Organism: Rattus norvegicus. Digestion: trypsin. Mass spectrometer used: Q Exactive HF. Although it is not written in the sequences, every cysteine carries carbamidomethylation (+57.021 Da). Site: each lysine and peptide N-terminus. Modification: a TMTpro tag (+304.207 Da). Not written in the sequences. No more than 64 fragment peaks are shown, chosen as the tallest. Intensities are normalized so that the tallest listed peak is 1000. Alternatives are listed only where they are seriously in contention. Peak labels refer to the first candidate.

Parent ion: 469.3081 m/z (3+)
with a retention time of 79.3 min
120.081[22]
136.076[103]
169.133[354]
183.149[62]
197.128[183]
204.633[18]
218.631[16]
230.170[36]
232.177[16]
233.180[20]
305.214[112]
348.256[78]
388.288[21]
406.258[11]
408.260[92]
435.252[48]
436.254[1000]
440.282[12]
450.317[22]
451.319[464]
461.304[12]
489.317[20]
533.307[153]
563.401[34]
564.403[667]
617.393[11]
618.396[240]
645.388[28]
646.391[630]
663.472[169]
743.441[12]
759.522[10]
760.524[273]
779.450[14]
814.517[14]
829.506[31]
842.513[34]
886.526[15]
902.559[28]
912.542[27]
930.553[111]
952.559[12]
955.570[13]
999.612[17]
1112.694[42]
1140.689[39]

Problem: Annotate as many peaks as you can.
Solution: y1+ +K = 451.319; y2+ +I = 564.403; y3+ +V = 663.472; y4+ +P = 760.524; b1+ +M = 436.254; b2+ +P = 533.307; b3+ +I = 646.391; b4+ +P = 743.441; b5+ +V = 842.513; a1+ = 408.260; a3+ = 618.396; a5+ = 814.517; internal-PV-CO = 169.133; internal-PV = 197.128; intact tag = 305.214

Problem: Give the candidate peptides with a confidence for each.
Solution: MPIPVIK
Chance of being right: 0.99
Other possibilities: nothing close

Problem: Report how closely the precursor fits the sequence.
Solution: Error +0.1 ppm vs. calculated m/z 469.3081.

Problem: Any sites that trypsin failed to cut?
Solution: The peptide contains none.

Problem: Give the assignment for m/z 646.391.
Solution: m/z 646.391 is labelled b3+, which refers to the first 3 residues (MPI), charge 1+.

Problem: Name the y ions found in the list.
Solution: y1, y2, y3 and y4.